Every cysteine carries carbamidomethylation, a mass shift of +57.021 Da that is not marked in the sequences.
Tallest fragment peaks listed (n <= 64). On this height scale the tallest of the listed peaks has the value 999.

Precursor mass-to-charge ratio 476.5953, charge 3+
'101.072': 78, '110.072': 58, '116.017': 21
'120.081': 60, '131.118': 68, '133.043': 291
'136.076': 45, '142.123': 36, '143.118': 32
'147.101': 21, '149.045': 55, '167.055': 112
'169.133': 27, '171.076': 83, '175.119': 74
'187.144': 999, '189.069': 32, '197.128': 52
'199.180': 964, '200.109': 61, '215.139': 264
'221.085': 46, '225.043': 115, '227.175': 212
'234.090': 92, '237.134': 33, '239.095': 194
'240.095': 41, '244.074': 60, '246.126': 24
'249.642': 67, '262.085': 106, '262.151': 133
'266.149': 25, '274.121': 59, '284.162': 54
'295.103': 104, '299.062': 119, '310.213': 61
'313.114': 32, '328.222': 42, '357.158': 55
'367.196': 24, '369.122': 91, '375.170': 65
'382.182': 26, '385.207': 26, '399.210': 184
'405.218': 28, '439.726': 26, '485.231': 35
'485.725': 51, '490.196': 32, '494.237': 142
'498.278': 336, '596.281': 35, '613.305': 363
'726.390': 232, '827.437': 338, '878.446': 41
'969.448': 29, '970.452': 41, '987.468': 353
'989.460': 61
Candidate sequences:
1. LITLCTIDVHSR, probability 0.99
Modifications: only the fixed ones; Theoretical neutral mass: 1426.7602 Da; Mass error: +2.7 ppm; Intensity explained: 78%; Backbone bonds with an ion: 10 of 11; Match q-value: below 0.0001; Measured neutral mass: 1426.764 Da
Matched peaks: 110.072: imm H, 133.043: imm C(cam), 175.119: y1, 187.144: int. IT-CO, 197.128: int. IT-H2O, 199.180: a2, 200.109: y3²⁺, 215.139: int. IT, 227.175: b2, 234.090: int. CT-CO, 237.134: int. VH, 244.074: int. CT-H2O, 246.126: int. LC-CO, 249.642: y4²⁺, 262.085: int. CT, 262.151: y2, 274.121: int. LC, 310.213: b3-H2O, 328.222: b3, 357.158: int. TLC-H2O, 375.170: int. TLC, 382.182: y3-NH3, 399.210: y3, 405.218: y7-H2O²⁺, 485.231: y8-H2O²⁺, 485.725: y8-NH3²⁺, 490.196: int. CTID, 494.237: y8²⁺, 498.278: y4, 596.281: y5-NH3, 613.305: y5, 726.390: y6, 827.437: y7, 969.448: y8-H2O, 987.468: y8

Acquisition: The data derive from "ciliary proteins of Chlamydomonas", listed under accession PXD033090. Sampled organism(s): Chlamydomonas reinhardtii. Experimental condition: strain: 21gr (CC-1690, mt+); genotype: wild type; material: cilia. Digestion protease: trypsin. Measured on Q Exactive HF (HCD).